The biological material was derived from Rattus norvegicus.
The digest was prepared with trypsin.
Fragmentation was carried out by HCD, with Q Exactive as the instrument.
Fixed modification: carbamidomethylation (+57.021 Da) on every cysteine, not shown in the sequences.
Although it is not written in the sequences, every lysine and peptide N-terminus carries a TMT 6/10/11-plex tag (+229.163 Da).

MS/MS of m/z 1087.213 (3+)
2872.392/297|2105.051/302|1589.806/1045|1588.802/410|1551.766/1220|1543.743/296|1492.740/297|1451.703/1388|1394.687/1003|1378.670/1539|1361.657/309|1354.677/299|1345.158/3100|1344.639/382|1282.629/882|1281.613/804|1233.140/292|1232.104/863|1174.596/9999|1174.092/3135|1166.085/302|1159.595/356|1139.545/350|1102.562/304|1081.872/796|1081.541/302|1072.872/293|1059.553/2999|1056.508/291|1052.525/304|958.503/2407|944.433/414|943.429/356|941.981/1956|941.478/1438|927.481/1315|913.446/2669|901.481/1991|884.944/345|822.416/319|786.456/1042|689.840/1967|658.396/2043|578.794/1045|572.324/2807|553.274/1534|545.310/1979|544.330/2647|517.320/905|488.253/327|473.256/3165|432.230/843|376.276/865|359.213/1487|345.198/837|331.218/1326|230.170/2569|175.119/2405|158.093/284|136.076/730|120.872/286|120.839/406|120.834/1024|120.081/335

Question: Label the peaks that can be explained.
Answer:
ion	m/z
y_1	175.119
y_4	553.274
y_7	943.429
y_8	1056.508
y_10	1281.613
y_11	1378.670
y_11++	689.840
y_13	1588.802
y_18++	1052.525
y_20++	1174.092
y_23++	1344.639
b_1	359.213
b_2	473.256
b_3	572.324
b_6	913.446
b_8++	578.794
b_14++	884.944
b_15++	941.478
b_18++	1102.562
y_1-NH3	158.093
y_11-NH3	1361.657
b_8-NH3	1139.545
b_22-H2O++	1345.158
a_1	331.218
a_3	544.330
parent-NH3+++	1081.541
imm F	120.081
imm Y	136.076
cleaved tag	230.170
b_15++ M+1	941.981
y_7 M+1	944.433
parent-NH3+++ M+1	1081.872

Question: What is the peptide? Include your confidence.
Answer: ENVPEDSRPPTGYPLPPQIFNESQYR (confidence 99%)

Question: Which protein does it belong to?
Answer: SH3 domain-binding glutamic acid-rich-like protein 1 (Sh3bgrl, A0A8I6GHH3), residues 177 to 202 (not unique: other genes encoding it, 2).

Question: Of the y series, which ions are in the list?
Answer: y1, y4, y7, y8, y10, y11, y13, y18, y20 and y23.

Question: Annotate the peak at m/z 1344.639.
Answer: That's y_23++ at m/z 1344.639, in other words the last 23 residues (PEDSRPPTGYPLPPQIFNESQYR), charge 2+.